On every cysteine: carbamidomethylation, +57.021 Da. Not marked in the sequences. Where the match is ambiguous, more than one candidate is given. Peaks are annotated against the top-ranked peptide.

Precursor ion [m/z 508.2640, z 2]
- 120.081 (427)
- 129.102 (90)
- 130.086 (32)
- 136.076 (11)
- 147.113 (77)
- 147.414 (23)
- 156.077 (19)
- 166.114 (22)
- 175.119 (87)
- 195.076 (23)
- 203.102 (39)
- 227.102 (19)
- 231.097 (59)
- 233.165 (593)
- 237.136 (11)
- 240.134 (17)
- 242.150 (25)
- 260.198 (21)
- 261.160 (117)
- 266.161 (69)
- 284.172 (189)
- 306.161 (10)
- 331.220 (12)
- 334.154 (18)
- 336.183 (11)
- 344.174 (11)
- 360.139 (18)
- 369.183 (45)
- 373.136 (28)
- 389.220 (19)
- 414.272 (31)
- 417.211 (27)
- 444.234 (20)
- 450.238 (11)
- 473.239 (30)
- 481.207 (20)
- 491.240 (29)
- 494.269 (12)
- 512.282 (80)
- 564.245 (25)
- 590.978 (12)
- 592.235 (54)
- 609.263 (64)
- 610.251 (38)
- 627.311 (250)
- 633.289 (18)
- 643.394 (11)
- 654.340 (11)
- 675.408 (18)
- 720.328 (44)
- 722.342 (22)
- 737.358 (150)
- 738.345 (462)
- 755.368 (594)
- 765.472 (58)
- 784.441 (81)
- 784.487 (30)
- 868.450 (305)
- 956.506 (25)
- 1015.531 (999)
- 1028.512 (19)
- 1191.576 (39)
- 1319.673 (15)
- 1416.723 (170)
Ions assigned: y(1) at 147.11, y(2) at 284.17, y(4) at 512.28, y(5) at 627.31, y(6) at 755.37, y(7) at 868.45, b(2) at 261.16, b(3) at 389.22, b(5) at 633.29, y(1)-H2O at 129.10, y(1)-NH3 at 130.09, y(2)-H2O at 266.16, y(4)-H2O at 494.27, y(6)-H2O at 737.36, y(6)-NH3 at 738.35, y(6)-H2O²⁺ at 369.18, a(2) at 233.17, int. VH at 237.14, int. LQ at 242.15, int. QDE at 373.14, int. DEVH at 481.21, immonium F at 120.08
Match: FLQDEVHK
Estimated probability: 99%
Lower-ranked matches: none in contention
Modifications: none; Elemental formula: C46H70N12O14; Calculated monoisotopic mass: 1014.5134 Da; Share of listed intensity explained: 61%; Taxon: Trichoplusia ni; Measured neutral mass: 1014.513 Da

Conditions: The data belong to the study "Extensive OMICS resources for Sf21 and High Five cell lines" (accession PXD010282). Species listed for the study: Spodoptera frugiperda and Trichoplusia ni. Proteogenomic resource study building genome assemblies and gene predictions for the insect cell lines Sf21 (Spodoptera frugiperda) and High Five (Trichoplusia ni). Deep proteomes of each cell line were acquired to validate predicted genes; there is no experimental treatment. The protease here was trypsin. The software merged each recognised isotope cluster into one peak at charge 1.